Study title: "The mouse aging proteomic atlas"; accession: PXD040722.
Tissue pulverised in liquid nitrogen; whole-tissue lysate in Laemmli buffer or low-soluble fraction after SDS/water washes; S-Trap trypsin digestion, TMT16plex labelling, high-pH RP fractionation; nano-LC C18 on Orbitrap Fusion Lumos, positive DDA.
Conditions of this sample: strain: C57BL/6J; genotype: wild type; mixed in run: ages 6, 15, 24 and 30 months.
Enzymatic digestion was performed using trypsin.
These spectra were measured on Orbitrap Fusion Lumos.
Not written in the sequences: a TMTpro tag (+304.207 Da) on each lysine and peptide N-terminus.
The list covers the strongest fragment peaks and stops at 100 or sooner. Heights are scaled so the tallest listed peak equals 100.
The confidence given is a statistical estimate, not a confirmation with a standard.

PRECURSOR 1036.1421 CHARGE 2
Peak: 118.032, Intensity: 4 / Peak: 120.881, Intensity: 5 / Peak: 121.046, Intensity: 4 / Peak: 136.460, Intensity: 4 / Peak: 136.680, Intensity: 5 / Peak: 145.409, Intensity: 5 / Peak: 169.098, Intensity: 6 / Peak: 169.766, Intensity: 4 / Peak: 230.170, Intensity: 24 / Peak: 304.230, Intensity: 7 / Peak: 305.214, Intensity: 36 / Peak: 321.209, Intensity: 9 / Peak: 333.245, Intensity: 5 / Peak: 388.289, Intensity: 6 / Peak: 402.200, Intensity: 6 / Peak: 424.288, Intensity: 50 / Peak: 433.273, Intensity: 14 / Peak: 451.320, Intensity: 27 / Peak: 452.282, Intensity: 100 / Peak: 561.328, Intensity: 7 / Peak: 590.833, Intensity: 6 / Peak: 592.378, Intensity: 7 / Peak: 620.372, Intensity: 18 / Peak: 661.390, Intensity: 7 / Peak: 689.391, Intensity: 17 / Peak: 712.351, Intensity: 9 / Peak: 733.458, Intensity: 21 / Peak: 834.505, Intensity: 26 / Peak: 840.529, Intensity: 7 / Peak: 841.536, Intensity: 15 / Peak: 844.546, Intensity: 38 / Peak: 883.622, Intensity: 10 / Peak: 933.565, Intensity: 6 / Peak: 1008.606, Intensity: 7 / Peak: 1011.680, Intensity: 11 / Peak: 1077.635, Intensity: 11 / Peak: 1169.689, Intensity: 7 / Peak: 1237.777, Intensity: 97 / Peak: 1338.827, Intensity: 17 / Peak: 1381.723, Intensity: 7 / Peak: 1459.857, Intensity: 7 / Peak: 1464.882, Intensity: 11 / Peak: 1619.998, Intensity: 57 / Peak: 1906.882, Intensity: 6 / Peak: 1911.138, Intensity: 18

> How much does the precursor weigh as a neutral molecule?
Neutral mass: 2070.270 Da; formula: (m/z − 1.00728) × 2.

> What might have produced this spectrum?
FPALTPEQKK
Probability correct: 0.99
Not ruled out: none close

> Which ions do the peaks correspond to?
* 451.320 = y1
* 883.622 = y2
* 1011.680 = y3
* 1237.777 = y5
* 1338.827 = y6
* 1619.998 = y9
* 452.282 = b1
* 620.372 = b3
* 733.458 = b4
* 834.505 = b5
* 424.288 = a1
* 592.378 = a3
* 169.098 = internal-PA
* 305.214 = whole tag

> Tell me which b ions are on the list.
b1, b3, b4 and b5.